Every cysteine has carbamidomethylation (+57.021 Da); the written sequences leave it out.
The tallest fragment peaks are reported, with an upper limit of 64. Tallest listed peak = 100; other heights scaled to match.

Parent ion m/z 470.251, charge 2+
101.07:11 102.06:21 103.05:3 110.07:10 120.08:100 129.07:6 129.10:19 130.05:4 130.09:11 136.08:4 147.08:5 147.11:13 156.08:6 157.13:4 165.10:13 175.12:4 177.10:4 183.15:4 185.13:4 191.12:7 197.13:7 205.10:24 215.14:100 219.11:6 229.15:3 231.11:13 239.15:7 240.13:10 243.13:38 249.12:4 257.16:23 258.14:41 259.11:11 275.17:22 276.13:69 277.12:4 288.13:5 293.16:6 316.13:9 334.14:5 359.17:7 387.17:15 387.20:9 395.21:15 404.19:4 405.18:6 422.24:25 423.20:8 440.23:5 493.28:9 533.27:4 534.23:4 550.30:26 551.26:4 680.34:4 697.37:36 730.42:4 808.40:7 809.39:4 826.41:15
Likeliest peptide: IEFGAFQK, probability 99%
Molecular formula: C45H66N10O12
Monoisotopic mass: 938.4862 Da
Matched intensity: 79%
Cleavages seen: 7 of 7
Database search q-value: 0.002
Organism: Synechococcus elongatus
Order taken from the database: none
Fragment annotation: Imm-Q at 101.07 | Imm-E at 102.06 | Imm-F at 120.08 | internal GA at 129.07 | y(1)-H2O at 129.10 | y(1)-NH3 at 130.09 | y(1) at 147.11 | internal FG-CO at 177.10 | internal AF-CO at 191.12 | internal FG at 205.10 | a(2) at 215.14 | internal AF at 219.11 | b(2) at 243.13 | internal EF-CO at 249.12 | y(2)-H2O at 257.16 | y(2)-NH3 at 258.14 | internal EF-H2O at 259.11 | y(2) at 275.17 | internal FQ at 276.13 | internal EF at 277.12 | internal EFG-H2O at 316.13 | internal EFG at 334.14 | internal GAFQ at 404.19 | internal EFGA at 405.18 | y(3) at 422.24 | internal FGAF at 423.20 | y(4) at 493.28 | y(5)-NH3 at 533.27 | y(5) at 550.30 | y(6)-NH3 at 680.34 | y(6) at 697.37 | y(7)-H2O at 808.40 | y(7) at 826.41

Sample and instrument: The analysed material came from Synechococcus elongatus PCC 7942 = FACHB-805. Conditions of this sample: strain: PCC 7942; material: isolated thylakoid membranes; genotype: wild type; medium: BG11; treatment: growth light (40 µmol photons m-2 s-1); time: 14 days. Enzymatic digestion was performed using trypsin. Acquisition was done on Q Exactive.